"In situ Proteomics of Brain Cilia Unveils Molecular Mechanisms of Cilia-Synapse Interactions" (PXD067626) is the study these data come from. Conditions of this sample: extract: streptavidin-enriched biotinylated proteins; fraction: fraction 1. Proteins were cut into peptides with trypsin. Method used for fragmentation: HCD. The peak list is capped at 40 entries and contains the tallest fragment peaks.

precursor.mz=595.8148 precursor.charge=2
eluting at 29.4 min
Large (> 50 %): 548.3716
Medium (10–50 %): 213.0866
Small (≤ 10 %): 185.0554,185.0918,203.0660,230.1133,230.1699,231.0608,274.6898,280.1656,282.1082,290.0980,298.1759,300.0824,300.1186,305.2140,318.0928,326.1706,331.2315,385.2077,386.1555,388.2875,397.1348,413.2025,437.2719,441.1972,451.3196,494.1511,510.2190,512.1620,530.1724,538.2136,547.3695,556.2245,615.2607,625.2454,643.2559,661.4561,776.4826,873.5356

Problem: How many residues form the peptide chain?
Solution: 8 residues in total.

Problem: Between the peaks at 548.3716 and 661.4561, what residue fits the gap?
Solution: The residue mass of leucine or isoleucine (L/I) is 113.0841, which matches the gap of 113.0845.

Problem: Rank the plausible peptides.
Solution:
1. DDSPDLPK[TMTpro], almost certain

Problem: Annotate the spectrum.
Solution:
185.0918: int. SP
203.0660: a2
213.0866: int. PD
231.0608: b2
282.1082: int. DSP-H2O
290.0980: a3
300.0824: b3-H2O
300.1186: int. DSP
305.2140: cleaved tag
318.0928: b3
326.1706: int. PDL
397.1348: b4-H2O
413.2025: int. SPDL
437.2719: y5^2
451.3196: y1
512.1620: b5-H2O
530.1724: b5
548.3716: y2
615.2607: a6
625.2454: b6-H2O
643.2559: b6
661.4561: y3
776.4826: y4
873.5356: y5

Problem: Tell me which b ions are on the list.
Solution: b2, b3, b5 and b6.

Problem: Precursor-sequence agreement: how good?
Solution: m/z calculated: 595.8148. Resulting error: -0.1 ppm.